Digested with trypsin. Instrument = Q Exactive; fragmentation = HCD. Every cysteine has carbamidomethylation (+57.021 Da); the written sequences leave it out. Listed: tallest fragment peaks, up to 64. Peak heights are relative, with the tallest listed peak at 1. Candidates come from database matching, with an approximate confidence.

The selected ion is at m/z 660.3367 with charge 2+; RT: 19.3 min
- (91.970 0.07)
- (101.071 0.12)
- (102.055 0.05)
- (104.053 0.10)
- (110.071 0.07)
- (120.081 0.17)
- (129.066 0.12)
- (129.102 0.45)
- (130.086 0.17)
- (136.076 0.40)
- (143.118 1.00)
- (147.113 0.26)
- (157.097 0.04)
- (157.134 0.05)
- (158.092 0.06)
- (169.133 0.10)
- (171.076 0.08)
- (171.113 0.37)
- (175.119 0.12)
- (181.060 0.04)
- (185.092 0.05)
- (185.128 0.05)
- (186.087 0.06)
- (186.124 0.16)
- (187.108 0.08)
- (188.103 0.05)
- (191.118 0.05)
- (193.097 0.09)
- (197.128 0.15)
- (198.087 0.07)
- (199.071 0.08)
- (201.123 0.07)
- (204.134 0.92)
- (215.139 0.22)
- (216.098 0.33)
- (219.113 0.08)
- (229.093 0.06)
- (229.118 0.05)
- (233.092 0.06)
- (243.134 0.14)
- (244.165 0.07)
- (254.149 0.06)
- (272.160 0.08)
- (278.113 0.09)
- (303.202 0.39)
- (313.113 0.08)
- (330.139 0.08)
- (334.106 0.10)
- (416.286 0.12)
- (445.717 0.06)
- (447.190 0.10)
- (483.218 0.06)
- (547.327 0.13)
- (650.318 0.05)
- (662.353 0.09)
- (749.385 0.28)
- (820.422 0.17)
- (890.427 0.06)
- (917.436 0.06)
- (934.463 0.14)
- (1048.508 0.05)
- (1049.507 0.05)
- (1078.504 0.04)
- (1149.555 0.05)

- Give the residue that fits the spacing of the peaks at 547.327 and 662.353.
  The gap equals 115.026 and corresponds to aspartate (D), which has a residue mass of 115.027.

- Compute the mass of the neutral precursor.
  A neutral mass of 1318.659 Da follows from (m/z − 1.00728) × 2.

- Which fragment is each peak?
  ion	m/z
y1 +K	147.113
y2 +G	204.134
y3 +V	303.202
y4 +L	416.286
y5 +M	547.327
y6 +D	662.353
y7 +S	749.385
y8 +A	820.422
y9 +N	934.463
y10 +N	1048.508
y11 +T	1149.555
b2 +GI	171.113
b3 +T	272.160
y1-18	129.102
y1-17	130.086
y2-18	186.124
y2-17	187.108
y9-17	917.436
b3-18	254.149
b5-17	483.218
a2	143.118
a3	244.165
int(VG)	157.097
int(NA-28)	158.092
int(NA)	186.087
int(TN-28)	188.103
int(IT-18)	197.128
int(TN-18)	198.087
int(IT)	215.139
int(TN)	216.098
int(NN)	229.093
int(TNN)	330.139
int(SDM)	334.106
int(SDML)	447.190
imm M	104.053
y10 isotope	1049.507

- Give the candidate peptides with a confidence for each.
  GITNNASDMLVGK (99%)

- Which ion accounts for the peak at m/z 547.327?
  The peak at m/z 547.327 is the ion y5, which here means the last 5 residues (MLVGK), charge 1+.

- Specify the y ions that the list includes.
  y1, y2, y3, y4, y5, y6, y7, y8, y9, y10 and y11.

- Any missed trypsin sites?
  No.